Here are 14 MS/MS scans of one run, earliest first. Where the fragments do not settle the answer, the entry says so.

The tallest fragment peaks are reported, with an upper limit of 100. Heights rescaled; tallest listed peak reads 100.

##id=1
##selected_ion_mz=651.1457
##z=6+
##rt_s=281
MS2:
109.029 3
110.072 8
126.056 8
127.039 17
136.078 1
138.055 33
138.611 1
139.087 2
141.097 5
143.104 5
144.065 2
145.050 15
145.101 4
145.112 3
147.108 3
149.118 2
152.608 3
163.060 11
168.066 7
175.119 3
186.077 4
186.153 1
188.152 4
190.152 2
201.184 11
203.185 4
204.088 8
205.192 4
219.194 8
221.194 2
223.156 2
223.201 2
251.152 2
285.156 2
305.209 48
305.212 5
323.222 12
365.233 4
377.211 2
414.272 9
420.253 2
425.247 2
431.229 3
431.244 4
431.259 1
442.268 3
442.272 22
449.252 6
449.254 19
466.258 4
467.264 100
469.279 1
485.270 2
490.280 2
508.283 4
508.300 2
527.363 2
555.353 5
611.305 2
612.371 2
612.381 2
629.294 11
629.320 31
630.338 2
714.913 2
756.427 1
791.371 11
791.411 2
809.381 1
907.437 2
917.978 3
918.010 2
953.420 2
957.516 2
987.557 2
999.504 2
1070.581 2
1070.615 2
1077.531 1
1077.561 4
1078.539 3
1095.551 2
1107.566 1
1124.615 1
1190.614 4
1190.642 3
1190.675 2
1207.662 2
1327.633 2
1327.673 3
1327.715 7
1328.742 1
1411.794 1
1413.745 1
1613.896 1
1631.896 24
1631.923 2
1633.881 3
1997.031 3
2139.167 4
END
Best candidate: none found

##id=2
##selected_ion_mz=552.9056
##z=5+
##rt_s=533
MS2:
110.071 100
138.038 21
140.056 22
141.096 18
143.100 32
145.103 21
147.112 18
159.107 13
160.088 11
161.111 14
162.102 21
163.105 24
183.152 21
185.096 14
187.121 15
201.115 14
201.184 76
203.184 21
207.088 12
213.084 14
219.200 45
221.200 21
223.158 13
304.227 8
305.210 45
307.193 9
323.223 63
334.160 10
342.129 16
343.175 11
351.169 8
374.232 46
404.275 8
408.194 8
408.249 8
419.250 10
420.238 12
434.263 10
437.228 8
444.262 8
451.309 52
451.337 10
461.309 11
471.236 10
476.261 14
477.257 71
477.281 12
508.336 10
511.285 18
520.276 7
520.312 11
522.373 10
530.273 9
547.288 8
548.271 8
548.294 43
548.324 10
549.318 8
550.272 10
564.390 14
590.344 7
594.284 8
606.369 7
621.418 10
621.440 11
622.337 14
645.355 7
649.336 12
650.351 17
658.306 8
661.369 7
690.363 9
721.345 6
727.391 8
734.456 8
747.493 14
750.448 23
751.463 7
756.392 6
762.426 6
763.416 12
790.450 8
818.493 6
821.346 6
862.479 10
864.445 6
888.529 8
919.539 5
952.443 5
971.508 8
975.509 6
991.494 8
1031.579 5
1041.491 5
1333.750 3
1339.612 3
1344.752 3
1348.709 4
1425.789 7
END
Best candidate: unidentified

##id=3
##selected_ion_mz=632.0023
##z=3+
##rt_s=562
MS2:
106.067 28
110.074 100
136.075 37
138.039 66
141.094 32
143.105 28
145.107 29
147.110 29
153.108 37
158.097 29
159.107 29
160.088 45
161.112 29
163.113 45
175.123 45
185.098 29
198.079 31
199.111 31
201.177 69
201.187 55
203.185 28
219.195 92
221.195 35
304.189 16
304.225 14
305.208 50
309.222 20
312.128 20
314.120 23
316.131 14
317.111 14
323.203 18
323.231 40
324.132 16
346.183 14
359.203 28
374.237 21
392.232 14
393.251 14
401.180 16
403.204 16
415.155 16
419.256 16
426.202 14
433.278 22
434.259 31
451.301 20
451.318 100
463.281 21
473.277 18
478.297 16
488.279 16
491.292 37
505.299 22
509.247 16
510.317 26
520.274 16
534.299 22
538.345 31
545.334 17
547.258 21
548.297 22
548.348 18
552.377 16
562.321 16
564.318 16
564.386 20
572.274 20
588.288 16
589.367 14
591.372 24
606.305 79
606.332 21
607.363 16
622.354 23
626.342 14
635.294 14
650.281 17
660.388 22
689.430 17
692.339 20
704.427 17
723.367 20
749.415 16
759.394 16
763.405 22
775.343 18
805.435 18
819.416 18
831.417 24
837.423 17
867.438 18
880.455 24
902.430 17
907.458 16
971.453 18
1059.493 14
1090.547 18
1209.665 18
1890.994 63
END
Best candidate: unassigned

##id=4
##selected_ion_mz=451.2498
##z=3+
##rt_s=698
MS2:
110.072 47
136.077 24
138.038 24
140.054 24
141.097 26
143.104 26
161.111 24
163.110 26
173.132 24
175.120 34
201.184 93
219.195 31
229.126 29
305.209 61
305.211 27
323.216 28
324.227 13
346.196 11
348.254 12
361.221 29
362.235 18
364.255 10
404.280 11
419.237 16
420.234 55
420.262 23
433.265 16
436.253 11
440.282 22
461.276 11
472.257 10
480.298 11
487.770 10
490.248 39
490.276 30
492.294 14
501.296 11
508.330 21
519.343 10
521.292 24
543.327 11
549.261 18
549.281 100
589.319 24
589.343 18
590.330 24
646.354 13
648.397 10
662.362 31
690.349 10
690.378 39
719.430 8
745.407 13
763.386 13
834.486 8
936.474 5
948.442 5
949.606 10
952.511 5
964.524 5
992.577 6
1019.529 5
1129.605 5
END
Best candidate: [iTRAQ8plex]-DEITVEVSR, moderate
Peak assignments: 175.120 = y_1 +R | 361.221 = y_3 +VS | 589.319 = y_5 +VE | 690.378 = y_6 +T | 420.234 = b_1 +[iTRAQ8plex]-D | 549.281 = b_2 +E | 662.362 = b_3 +I | 472.257 = y_4-18 | 745.407 = b_4-18 | 521.292 = a_2 | 305.211 = tag ion

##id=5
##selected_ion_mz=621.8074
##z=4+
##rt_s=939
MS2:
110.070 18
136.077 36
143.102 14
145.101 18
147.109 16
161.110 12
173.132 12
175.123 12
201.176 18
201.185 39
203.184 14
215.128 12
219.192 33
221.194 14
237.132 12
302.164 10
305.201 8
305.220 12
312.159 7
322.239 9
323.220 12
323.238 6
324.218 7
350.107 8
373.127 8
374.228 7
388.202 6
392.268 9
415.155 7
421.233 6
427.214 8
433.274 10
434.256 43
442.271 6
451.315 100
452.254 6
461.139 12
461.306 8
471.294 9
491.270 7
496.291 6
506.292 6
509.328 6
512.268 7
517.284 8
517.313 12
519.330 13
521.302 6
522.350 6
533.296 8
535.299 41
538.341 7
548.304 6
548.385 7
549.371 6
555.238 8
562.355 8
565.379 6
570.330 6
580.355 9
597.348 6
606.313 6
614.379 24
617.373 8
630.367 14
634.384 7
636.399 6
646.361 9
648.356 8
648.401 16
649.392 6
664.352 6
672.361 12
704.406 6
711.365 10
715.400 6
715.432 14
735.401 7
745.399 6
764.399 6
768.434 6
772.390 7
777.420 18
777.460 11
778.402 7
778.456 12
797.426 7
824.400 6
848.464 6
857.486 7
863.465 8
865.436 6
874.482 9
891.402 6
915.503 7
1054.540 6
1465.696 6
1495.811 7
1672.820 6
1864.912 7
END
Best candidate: [iTRAQ8plex]-ETIESM[Oxidation]DEQNLSATYK[iTRAQ8plex] isolated at M+1, moderate
Peak assignments: 451.315 = y_1 +K[iTRAQ8plex] | 614.379 = y_2 +Y | 715.432 = y_3 +T | 434.256 = b_1 +[iTRAQ8plex]-E | 535.299 = b_2 +T | 777.420 = b_4 +IE | 597.348 = y_2-17 | 517.284 = b_2-18 | 630.367 = b_3-18 | 136.077 = imm. Y

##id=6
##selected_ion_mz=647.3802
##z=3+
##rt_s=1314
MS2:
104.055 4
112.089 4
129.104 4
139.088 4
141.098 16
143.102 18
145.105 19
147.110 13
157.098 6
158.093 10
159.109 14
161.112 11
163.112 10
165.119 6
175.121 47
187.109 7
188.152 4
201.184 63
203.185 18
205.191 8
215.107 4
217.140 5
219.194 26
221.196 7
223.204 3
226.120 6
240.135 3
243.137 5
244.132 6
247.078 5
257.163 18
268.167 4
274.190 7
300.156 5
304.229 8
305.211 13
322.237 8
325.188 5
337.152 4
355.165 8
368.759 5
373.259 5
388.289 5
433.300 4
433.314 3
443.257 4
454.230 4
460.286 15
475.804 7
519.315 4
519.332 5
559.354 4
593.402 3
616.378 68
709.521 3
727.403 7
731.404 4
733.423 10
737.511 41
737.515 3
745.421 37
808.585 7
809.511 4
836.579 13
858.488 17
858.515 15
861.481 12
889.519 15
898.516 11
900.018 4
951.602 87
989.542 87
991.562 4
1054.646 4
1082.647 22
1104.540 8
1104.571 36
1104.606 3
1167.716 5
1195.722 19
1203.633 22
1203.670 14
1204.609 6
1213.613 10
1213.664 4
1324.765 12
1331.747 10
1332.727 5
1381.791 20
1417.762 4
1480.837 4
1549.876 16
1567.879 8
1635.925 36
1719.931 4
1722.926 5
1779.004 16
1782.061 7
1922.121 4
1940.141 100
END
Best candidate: [iTRAQ8plex]-K[iTRAQ8plex]VDMLEGVSVVR, very high
Modifications: an iTRAQ 8-plex tag on the N-terminus and an iTRAQ 8-plex tag on K1
Peak assignments: 175.121 = y_1 +R | 274.190 = y_2 +V | 373.259 = y_3 +V | 460.286 = y_4 +S | 559.354 = y_5 +V | 616.378 = y_6 +G | 745.421 = y_7 +E | 858.515 = y_8 +L | 989.542 = y_9 +M | 1104.571 = y_10 +D | 1203.633 = y_11 +V | 737.511 = b_1 +[iTRAQ8plex]-K[iTRAQ8plex] | 836.579 = b_2 +V | 951.602 = b_3 +D | 1082.647 = b_4 +M | 1195.722 = b_5 +L | 1324.765 = b_6 +E | 1381.791 = b_7 +G | 1480.837 = b_8 +V | 1567.879 = b_9 +S | 158.093 = y_1-17 | 257.163 = y_2-17 | 443.257 = y_4-17 | 727.403 = y_7-18 | 1549.876 = b_9-18 | 709.521 = a_1 | 808.585 = a_2 | 1054.646 = a_4 | 1940.141 = precursor | 157.098 = int GV | 187.109 = int VS | 300.156 = int LEG | 104.055 = imm. M | 305.211 = tag ion

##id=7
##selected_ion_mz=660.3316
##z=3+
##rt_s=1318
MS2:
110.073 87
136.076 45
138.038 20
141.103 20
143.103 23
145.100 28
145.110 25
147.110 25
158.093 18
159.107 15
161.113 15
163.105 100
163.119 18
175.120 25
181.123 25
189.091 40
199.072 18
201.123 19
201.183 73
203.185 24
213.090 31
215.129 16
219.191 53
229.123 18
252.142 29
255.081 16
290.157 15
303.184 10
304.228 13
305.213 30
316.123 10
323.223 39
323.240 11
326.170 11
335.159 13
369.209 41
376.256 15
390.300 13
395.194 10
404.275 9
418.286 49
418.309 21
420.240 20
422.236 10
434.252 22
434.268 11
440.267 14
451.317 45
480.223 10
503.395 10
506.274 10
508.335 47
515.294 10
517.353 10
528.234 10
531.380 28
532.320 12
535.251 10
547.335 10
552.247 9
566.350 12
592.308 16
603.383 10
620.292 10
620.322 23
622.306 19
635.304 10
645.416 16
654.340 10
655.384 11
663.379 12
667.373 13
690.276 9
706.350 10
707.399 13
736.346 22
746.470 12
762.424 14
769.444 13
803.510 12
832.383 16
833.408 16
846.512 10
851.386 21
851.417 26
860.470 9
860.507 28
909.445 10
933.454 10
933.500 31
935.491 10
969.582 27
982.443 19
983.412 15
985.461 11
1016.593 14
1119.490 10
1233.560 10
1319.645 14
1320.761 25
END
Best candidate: [iTRAQ8plex]-LLNTGGHMDTEMLSR, moderate
Peak assignments: 175.120 = y_1 +R | 506.274 = y_4 +MLS | 851.386 = y_7 +DTE | 982.443 = y_8 +M | 1119.490 = y_9 +H | 531.380 = b_2 +[iTRAQ8plex]-LL | 645.416 = b_3 +N | 746.470 = b_4 +T | 860.507 = b_6 +GG | 158.093 = y_1-17 | 390.300 = a_1 | 503.395 = a_2 | 654.340 = precursor-18^3 | 110.073 = imm. H | 305.213 = tag ion

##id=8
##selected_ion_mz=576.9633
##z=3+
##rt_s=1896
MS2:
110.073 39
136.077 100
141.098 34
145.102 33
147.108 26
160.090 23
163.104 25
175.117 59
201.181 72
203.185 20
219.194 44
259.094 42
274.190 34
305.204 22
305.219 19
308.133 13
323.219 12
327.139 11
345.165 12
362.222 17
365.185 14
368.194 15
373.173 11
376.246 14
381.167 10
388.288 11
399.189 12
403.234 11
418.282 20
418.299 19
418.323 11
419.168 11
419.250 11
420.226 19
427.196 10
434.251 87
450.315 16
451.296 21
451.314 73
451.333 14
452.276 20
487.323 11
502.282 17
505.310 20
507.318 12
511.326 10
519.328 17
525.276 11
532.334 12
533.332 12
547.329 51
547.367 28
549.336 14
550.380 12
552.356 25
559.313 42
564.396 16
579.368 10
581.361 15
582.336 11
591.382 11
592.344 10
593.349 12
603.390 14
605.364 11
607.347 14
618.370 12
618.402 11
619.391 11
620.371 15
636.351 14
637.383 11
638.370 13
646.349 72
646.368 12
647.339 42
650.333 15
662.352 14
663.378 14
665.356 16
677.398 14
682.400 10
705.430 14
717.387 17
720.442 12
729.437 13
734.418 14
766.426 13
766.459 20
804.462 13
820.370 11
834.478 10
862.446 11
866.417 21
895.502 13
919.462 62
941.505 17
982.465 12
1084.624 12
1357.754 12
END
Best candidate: [iTRAQ8plex]-ELAEDGYSGVEVR isolated at M+1, high
Modifications: an iTRAQ 8-plex tag on the N-terminus
Peak assignments: 175.117 = y_1 +R | 274.190 = y_2 +V | 403.234 = y_3 +E | 559.313 = y_5 +GV | 646.349 = y_6 +S | 866.417 = y_8 +GY | 434.251 = b_1 +[iTRAQ8plex]-E | 547.329 = b_2 +L | 618.370 = b_3 +A | 862.446 = b_5 +ED | 919.462 = b_6 +G | 136.077 = imm. Y

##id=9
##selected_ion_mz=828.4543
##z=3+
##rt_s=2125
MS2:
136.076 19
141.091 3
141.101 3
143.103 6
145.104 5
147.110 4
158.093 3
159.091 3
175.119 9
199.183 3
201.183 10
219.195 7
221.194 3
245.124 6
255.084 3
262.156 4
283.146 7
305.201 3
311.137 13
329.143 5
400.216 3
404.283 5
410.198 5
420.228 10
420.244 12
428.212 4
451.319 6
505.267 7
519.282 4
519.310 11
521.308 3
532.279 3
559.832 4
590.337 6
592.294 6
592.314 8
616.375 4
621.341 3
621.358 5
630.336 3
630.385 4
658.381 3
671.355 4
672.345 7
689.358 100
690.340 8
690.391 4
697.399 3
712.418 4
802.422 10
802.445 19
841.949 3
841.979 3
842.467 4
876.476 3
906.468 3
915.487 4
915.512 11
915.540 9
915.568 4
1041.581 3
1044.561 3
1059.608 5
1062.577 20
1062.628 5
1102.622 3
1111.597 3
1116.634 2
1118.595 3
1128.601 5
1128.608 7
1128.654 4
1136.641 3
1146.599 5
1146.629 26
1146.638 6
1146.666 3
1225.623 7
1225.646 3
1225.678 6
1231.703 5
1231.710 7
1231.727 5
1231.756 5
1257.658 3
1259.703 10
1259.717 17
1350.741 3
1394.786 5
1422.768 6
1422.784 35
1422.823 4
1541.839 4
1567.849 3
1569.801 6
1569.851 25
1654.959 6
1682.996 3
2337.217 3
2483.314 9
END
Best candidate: [iTRAQ8plex]-DVVGGDRTSSSSSSHLRK[iTRAQ8plex], low
Peak assignments: 451.319 = y_1 +K[iTRAQ8plex] | 559.832 = y_7^2 | 690.391 = y_10^2 +SSS | 876.476 = y_13^2 +DRT | 420.244 = b_1 +[iTRAQ8plex]-D | 519.310 = b_2 +V

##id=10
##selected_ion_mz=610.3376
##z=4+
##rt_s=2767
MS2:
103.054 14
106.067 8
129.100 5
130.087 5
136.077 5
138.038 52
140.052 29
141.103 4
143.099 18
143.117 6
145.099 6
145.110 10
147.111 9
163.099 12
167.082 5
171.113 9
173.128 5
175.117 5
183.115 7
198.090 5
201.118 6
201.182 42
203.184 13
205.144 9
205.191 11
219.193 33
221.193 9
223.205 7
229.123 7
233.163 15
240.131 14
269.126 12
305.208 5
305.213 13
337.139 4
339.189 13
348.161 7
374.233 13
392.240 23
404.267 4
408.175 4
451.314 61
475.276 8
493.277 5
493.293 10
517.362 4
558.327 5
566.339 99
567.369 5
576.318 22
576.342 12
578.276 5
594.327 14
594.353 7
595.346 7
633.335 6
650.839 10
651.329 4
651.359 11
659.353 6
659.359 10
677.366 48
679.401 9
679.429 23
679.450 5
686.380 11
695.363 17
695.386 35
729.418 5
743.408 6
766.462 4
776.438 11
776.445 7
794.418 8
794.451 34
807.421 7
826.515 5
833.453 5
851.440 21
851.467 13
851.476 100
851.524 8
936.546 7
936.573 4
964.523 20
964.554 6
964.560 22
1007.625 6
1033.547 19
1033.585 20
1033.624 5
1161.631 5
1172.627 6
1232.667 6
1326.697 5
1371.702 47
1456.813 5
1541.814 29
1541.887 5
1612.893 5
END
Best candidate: not identified

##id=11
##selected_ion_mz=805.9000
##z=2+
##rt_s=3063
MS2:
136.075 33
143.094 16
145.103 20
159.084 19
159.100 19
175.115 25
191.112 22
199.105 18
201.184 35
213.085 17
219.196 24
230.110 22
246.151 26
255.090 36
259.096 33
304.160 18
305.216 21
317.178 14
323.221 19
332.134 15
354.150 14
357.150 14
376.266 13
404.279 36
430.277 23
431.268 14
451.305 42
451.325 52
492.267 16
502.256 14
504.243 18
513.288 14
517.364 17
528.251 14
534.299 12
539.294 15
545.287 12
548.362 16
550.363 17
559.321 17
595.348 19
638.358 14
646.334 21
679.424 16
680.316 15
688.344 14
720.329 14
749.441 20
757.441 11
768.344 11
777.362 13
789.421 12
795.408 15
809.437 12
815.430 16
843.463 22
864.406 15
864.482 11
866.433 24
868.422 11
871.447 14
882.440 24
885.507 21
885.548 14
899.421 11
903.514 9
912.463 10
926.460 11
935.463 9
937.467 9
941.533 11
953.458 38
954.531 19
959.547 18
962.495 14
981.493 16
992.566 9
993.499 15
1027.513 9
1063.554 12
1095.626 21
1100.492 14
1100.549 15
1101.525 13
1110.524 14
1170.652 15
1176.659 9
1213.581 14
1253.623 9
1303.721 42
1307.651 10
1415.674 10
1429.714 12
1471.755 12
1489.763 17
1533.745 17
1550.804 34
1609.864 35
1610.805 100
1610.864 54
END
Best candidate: not identified

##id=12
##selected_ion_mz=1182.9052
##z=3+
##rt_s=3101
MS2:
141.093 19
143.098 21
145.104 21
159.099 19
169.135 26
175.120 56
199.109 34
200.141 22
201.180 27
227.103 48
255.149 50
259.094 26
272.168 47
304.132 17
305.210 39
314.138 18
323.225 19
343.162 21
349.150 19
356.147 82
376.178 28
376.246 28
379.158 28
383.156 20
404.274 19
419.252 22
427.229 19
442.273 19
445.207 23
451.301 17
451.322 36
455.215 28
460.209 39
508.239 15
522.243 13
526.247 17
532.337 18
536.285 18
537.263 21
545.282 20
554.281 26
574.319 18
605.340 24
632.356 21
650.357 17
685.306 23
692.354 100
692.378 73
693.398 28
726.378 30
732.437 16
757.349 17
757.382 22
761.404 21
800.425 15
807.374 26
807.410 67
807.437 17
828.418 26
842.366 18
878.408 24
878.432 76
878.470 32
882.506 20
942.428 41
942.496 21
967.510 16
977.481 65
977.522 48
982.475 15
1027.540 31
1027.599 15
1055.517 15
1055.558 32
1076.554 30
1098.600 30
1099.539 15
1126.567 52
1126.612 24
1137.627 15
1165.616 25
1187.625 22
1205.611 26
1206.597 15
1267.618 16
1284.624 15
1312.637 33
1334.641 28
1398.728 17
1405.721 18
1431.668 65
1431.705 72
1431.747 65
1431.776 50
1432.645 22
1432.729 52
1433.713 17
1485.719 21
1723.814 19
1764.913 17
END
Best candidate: none found

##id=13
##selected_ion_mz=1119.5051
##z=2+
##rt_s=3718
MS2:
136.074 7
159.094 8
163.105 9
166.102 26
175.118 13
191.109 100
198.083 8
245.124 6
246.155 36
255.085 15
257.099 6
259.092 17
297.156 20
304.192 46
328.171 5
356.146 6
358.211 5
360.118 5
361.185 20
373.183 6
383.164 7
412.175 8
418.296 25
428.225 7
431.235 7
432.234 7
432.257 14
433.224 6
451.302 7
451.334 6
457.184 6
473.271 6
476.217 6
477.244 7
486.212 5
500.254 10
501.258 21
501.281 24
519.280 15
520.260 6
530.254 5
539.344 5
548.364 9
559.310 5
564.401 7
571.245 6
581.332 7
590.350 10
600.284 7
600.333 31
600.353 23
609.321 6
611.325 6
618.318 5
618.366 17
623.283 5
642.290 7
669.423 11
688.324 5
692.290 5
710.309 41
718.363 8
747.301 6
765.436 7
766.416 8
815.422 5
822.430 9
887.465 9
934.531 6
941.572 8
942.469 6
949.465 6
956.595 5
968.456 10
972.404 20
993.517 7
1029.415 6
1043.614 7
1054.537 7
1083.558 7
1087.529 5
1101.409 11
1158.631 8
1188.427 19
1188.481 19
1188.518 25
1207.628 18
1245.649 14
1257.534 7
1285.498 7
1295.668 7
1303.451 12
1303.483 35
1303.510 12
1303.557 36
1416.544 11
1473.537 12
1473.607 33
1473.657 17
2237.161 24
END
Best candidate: unknown

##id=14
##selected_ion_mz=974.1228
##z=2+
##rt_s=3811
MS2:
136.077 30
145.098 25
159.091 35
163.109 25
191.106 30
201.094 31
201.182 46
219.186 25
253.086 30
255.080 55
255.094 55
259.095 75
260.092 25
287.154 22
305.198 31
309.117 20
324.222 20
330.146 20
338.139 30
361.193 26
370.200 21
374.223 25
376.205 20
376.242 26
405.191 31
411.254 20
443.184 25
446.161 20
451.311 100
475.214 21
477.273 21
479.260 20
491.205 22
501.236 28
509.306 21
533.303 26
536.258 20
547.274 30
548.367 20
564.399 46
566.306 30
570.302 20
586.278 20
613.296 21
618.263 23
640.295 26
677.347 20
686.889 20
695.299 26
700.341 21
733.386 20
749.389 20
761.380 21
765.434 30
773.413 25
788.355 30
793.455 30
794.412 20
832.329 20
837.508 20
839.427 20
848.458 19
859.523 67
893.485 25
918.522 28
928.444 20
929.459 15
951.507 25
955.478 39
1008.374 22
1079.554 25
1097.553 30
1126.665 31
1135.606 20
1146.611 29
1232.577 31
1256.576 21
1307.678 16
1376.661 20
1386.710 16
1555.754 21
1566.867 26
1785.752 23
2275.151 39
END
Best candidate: no peptide assigned

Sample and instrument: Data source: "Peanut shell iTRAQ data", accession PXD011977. Species: Arachis hypogaea. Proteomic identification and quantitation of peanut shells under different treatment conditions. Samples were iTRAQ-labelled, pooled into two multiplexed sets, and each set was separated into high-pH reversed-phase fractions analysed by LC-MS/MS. Peptides were produced with trypsin as the protease. The measurements were made on TripleTOF 5600.